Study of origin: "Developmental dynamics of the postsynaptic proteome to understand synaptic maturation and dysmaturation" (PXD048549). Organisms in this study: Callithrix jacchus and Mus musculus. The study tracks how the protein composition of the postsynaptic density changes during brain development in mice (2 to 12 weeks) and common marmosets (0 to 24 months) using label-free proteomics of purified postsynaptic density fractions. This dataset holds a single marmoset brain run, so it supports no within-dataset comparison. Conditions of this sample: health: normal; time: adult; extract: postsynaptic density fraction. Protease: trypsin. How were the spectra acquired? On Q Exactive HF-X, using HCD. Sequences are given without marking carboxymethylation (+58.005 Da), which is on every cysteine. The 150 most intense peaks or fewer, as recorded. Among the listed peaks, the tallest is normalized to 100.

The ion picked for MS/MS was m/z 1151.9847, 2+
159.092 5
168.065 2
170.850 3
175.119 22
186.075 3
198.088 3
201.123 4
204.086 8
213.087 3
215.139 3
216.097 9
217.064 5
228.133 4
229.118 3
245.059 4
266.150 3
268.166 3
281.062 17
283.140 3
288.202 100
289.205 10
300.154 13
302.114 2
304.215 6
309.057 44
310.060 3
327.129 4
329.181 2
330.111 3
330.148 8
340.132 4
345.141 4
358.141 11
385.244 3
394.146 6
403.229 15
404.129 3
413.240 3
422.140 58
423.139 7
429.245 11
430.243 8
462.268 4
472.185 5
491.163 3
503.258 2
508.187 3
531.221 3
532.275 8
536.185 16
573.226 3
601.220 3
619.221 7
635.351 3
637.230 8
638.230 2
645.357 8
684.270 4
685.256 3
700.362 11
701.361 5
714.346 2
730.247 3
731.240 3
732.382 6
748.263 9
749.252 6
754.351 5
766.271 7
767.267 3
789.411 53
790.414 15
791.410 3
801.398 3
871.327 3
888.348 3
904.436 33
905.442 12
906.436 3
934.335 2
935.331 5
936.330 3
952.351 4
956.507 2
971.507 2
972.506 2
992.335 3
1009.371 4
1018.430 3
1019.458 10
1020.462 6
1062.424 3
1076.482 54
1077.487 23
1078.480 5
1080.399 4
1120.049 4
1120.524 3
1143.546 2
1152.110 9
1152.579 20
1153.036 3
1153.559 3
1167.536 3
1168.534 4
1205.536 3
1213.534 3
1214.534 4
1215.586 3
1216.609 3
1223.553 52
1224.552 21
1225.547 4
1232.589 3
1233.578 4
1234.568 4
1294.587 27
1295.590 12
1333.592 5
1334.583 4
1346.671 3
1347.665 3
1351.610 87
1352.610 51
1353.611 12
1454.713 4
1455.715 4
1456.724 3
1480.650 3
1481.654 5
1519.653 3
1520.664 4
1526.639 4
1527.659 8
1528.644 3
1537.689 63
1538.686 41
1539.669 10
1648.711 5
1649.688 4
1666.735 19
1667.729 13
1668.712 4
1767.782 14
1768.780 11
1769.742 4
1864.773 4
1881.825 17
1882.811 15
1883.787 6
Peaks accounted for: 175.12 y1 +R, 288.20 y2 +I, 403.23 y3 +D, 532.28 y4 +E, 645.36 y5 +L, 732.38 y6 +S, 789.41 y7 +G, 904.44 y8 +D, 1019.46 y9 +D, 1076.48 y10 +G, 1223.55 y11 +F, 1294.59 y12 +A, 1351.61 y13 +G, 1537.69 y14 +W, 1666.74 y15 +E, 1767.78 y16 +T, 1881.83 y17 +N, 309.06 b2 +M[+15.9949]C, 422.14 b3 +I, 536.19 b4 +N, 637.23 b5 +T, 766.27 b6 +E, 952.35 b7 +W, 1009.37 b8 +G, 1205.54 y11-H2O, 1333.59 y13-H2O, 1520.66 y14-NH3, 1648.71 y15-H2O, 1649.69 y15-NH3, 245.06 b2-CH4SO, 358.14 b3-CH4SO, 404.13 b3-H2O, 472.19 b4-CH4SO, 619.22 b5-H2O, 748.26 b6-H2O, 749.25 b6-NH3, 888.35 b7-CH4SO, 934.34 b7-H2O, 935.33 b7-NH3, 281.06 a2, 394.15 a3, 508.19 a4, 198.09 internal NT-H2O, 201.12 internal SL, 216.10 internal NT, 228.13 internal IN, 229.12 internal DI, 327.13 internal NTE-H2O, 329.18 internal INT, 345.14 internal NTE, 531.22 internal NTEW, 159.09 imm. W, 289.21 y2 13C, 310.06 b2 13C, 638.23 b5 13C, 790.41 y7 13C, 905.44 y8 13C, 936.33 b7-NH3 13C, 1020.46 y9 13C, 1077.49 y10 13C, 1224.55 y11 13C, 1225.55 y11 13C2, 1295.59 y12 13C, 1352.61 y13 13C, 1353.61 y13 13C2, 1538.69 y14 13C, 1667.73 y15 13C, 1768.78 y16 13C
What it could be: {"M[+15.9949]CINTEWGAFGDDGSLEDIR": 0.99}
Chemical formula: C96H143N25O37S2
Precursor error: +1.3 ppm
Share of listed intensity explained: 76%
Backbone bonds with an ion: 18 of 19
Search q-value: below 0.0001
Observed mass: 2301.955 Da
Order taken from the database: M1-C2